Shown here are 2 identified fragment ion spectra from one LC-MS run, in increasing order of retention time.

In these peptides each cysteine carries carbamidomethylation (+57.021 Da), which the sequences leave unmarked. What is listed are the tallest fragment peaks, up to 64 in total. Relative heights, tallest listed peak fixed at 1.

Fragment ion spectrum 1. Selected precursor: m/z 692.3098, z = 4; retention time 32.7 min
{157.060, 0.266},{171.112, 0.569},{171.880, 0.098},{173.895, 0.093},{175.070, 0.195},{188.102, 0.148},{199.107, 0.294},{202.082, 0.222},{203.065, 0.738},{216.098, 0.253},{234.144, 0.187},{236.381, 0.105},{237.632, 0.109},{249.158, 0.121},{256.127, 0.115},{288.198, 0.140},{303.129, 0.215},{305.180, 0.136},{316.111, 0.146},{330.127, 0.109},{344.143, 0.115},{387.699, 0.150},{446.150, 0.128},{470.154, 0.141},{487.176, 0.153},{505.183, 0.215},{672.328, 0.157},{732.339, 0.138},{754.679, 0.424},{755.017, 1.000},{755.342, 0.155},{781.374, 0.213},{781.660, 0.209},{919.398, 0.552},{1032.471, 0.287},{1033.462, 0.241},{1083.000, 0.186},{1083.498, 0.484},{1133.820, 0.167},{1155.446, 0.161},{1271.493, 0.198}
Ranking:
#1 SDSNTPTGGSSVDVGKDDKPADDSEASK, highly likely, 90%
Calculated monoisotopic mass: 2765.2111 Da
Precursor error: -0.4 ppm
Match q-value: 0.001
Labelled peaks: 755.017 -> y23^3 isotope; 203.065 -> b2; 919.398 -> y9; 754.679 -> y23^3; 1032.471 -> y21^2; 216.098 -> internal TGG; 202.082 -> internal GGS; 303.129 -> internal SNT; 505.183 -> b5; 781.374 -> y15^2; 175.070 -> a2; 234.144 -> y2; 1083.000 -> y22^2; 487.176 -> b5-H2O; 305.180 -> y3; 256.127 -> internal PTG

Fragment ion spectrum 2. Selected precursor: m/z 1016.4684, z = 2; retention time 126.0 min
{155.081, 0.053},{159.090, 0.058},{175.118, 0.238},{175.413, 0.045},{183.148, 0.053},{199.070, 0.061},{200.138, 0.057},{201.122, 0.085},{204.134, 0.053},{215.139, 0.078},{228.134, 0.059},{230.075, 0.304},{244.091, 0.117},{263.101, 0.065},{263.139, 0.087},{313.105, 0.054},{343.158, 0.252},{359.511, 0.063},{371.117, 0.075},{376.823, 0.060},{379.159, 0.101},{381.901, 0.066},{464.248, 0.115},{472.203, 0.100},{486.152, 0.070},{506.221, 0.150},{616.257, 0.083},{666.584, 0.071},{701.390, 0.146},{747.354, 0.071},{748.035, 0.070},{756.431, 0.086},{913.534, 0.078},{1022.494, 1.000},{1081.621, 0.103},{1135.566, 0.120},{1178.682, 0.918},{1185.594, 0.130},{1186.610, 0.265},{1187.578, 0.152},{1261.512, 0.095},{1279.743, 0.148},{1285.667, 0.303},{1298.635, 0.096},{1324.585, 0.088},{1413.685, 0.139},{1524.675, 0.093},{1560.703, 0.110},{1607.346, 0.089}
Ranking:
#1 NDIEFDYLPGEGAFYGPK, highly likely, 90%
Calculated monoisotopic mass: 2030.9262 Da
Precursor error: -1.9 ppm
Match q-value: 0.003
Labelled peaks: 1022.494 -> y10; 230.075 -> b2; 343.158 -> b3; 1413.685 -> y13; 1135.566 -> y11; 244.091 -> internal GEG; 464.248 -> y4; 1560.703 -> y14; 472.203 -> b4; 1298.635 -> y12

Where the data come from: For digestion, trypsin was used. Spectra were recorded on Q Exactive using HCD fragmentation.